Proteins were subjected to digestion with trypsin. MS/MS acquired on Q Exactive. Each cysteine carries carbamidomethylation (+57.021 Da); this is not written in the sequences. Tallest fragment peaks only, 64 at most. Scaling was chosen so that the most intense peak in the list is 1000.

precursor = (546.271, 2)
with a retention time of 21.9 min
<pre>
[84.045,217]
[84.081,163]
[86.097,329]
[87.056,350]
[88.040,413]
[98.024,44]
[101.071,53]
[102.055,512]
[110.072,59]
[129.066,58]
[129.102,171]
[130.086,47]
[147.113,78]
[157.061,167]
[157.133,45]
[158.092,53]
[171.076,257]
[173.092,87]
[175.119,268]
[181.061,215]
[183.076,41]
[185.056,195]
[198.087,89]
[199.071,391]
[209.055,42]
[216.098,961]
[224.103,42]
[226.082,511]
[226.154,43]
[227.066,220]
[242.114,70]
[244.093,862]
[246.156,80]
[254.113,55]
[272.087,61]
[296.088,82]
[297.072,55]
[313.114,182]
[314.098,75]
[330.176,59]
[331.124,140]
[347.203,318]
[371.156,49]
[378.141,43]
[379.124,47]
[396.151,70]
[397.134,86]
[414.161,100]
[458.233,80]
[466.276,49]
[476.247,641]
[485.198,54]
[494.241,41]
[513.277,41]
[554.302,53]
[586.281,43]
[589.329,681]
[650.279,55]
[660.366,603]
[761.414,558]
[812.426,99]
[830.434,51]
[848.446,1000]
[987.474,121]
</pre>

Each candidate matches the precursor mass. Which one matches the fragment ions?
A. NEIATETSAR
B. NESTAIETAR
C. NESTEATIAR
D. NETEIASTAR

Answer: B (NESTAIETAR).

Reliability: 0.99
Identified fragments: Imm-E-18 = 84.045, Imm-L/I = 86.097, a_1 = 87.056, Imm-E = 102.055, y_1-17 = 158.092, internal-TA = 173.092, y_1 = 175.119, a_2 = 216.098, b_2-18 = 226.082, b_2-17 = 227.066, b_2 = 244.093, y_2 = 246.156, b_3-18 = 313.114, b_3-17 = 314.098, y_3-17 = 330.176, b_3 = 331.124, y_3 = 347.203, b_4-18 = 414.161, y_4-18 = 458.233, y_4 = 476.247, b_5-18 = 485.198, y_5 = 589.329, y_6 = 660.366, y_7 = 761.414, y_8-18 = 830.434, y_8 = 848.446